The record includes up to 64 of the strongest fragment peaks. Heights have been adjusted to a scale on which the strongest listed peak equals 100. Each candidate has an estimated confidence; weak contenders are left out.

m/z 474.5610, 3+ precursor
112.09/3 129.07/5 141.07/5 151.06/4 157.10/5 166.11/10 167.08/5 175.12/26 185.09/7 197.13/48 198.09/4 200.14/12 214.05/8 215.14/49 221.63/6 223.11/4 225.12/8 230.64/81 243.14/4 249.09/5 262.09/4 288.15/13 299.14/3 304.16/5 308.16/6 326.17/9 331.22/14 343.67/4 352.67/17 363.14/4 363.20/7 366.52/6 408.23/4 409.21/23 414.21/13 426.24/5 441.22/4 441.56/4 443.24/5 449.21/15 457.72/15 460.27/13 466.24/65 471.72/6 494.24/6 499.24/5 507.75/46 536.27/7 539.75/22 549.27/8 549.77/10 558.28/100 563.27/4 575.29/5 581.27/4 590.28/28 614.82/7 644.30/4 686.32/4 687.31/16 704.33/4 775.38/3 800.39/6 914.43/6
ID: ELTM[Oxidation]NIEDERR
Probability: 0.99
Formula: C56H96N18O23S
Bond coverage: 9 of 10
Explained peaks:
mz,ion
558.28,y9-CH4SO++
230.64,y3++
466.24,y7++
215.14,a2
507.75,y8-CH4SO++
590.28,y9++
175.12,y1
409.21,y6++
539.75,y8++
352.67,y5++
687.31,y5-NH3
457.72,y7-NH3++
331.22,y2
288.15,y4++
460.27,y3
166.11,y2++
326.17,b3-H2O
225.12,b2-H2O
221.63,y3-H2O++
914.43,y7-NH3
800.39,y6-NH3
443.24,y3-NH3
575.29,y4
249.09,TM[Oxidation] internal
686.32,y5-H2O
581.27,y9-H2O++
243.14,b2
343.67,y5-H2O++
704.33,y5
262.09,M[Oxidation]N internal
363.14,TM[Oxidation]N internal
112.09,immonium R-NH3

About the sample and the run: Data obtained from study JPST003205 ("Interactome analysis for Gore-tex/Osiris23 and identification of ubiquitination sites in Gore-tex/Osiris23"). Source species: Drosophila melanogaster. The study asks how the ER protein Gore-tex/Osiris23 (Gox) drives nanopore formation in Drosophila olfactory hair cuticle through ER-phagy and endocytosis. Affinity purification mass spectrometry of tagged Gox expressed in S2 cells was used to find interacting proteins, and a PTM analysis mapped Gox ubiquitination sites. S2 cells transfected with HA- or Flag-tagged Gox; RIPA lysis; immunoprecipitation with antibody magnetic beads; digestion; nanoLC C18 with LTQ-Orbitrap Velos Pro (CID, experiment 1) or Orbitrap Eclipse with Aurora column (HCD, experiments 2-3), data-dependent. The digesting enzyme was trypsin.